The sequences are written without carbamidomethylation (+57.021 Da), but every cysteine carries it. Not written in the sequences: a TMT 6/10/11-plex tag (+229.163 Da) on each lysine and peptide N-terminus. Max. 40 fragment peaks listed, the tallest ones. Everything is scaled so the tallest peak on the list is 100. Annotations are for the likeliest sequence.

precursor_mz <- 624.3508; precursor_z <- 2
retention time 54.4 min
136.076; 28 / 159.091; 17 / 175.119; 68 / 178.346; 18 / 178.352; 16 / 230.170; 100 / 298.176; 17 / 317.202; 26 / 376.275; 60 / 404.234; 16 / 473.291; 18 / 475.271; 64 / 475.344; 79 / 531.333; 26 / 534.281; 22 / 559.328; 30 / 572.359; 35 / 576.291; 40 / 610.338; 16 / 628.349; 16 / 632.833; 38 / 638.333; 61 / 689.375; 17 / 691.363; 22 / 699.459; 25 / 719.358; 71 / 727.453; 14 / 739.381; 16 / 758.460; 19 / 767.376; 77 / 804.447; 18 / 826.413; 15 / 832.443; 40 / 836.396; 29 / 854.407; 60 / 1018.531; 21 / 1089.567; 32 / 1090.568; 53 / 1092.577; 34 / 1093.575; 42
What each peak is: 175.119: y(1) +R, 689.375: y(5), 317.202: b(1) +S, 559.328: b(3) +LE, 719.358: b(4) +C, 832.443: b(5) +I, 531.333: a(3), 691.363: a(4), 804.447: a(5), 230.170: cleaved tag
Proposed peptide: SLECIIQR (99%)
Modified residues: only the fixed ones | Formula: C50[13C]4H95N14[15N]O16S | Share of listed intensity explained: 30% | Backbone bonds with an ion: 5 of 7 | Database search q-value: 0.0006 | Observed mass: 1246.687 Da

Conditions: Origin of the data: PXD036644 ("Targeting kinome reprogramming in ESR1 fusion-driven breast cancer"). Species in the dataset: Homo sapiens and Mus musculus. Sample conditions: material: patient-derived xenograft tumor; clinical group: ER-positive breast cancer; fraction: 05. Digestion: trypsin. Acquisition details: instrument LTQ Orbitrap, fragmentation HCD.